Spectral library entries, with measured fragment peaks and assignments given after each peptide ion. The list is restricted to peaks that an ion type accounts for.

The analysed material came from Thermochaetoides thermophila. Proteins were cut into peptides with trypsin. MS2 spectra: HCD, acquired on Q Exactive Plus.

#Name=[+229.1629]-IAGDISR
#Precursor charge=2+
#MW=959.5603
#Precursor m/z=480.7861
112.087 [4.5] (imm(R-NH3))
158.092 [9.5] (y1-NH3)
175.119 [30.8] (y1)
230.170 [36.1] (whole tag)
245.124 [13.4] (y2-NH3)
262.151 [3.0] (y2)
315.259 [10.0] (a1)
343.254 [13.7] (b1)
357.224 [4.0] (y3-H2O)
358.208 [2.1] (y3-NH3)
375.234 [60.6] (y3)
414.291 [5.8] (b2)
471.313 [5.1] (b3)
471.782 [11.5] (precursor-H2O++)
547.283 [5.3] (y5)
586.339 [100.0] (b4)
618.320 [23.8] (y6)
671.429 [3.3] (a5)
699.423 [19.0] (b5)
758.461 [2.3] (a6)
768.449 [2.4] (b6-H2O)
786.461 [8.7] (b6)
Posterior probability: 99%